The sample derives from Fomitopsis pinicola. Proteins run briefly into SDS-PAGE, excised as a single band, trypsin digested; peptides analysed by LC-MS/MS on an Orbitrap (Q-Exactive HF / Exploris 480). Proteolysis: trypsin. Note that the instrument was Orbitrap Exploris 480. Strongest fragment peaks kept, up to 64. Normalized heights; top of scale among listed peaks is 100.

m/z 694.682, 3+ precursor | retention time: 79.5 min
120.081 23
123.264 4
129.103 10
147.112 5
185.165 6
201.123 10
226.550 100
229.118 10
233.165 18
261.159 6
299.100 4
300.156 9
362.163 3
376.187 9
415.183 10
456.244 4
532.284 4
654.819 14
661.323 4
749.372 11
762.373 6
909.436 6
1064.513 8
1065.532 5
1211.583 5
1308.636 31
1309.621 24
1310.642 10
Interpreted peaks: y_1 +K 147.11 | y_6 749.37 | y_9 +SEV 1064.51 | y_10 +F 1211.58 | y_11 +P 1308.64 | y_11^2+ 654.82 | b_2 +IF 261.16 | b_3 +D 376.19 | y_1-H2O 129.10 | a_2 233.17 | DIA internal 300.16 | DIAD internal 415.18 | Imm-F 120.08
Hits:
#1 IFDIADVPFSEVSEEEKK	0.90
Mods: none | Monoisotopic mass: 2081.0205 Da | Matched intensity: 44% | Cleavages seen: 7 of 17 | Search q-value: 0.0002 | Protein match: Fe2OG dioxygenase domain-containing protein (FOMPIDRAFT_1119271, S8FUY4) | Position in protein: 73-90